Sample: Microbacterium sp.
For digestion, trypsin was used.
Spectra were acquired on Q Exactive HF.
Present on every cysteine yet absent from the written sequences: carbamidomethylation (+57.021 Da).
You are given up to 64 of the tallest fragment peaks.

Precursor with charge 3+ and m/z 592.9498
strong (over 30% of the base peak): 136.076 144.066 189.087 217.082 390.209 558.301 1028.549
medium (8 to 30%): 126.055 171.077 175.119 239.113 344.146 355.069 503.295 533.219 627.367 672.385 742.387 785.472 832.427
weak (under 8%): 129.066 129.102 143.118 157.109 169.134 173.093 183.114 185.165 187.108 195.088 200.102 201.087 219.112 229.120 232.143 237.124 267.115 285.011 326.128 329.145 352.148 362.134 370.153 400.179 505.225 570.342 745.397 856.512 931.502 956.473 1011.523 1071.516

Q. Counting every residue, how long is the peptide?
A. Residues: 15.

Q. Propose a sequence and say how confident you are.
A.
  DTYMTHPVSNQLSQR (0.99)

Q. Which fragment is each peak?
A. 136.076 imm. Y, 157.109 y1-H2O, 175.119 y1, 187.108 int. VS, 189.087 a2, 217.082 b2, 239.113 int. TH, 352.148 a3, 362.134 b3-H2O, 370.153 int. MTH, 390.209 y3, 503.295 y4, 533.219 int. YMTH, 745.397 y6, 832.427 y7, 931.502 y8, 1011.523 y9-NH3, 1028.549 y9

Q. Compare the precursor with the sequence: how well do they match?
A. m/z (calc) = 592.9493; error = +0.8 ppm.

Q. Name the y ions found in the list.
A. y1, y3, y4, y6, y7, y8 and y9.

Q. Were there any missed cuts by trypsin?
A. Missed sites: 0.

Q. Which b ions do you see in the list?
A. b2.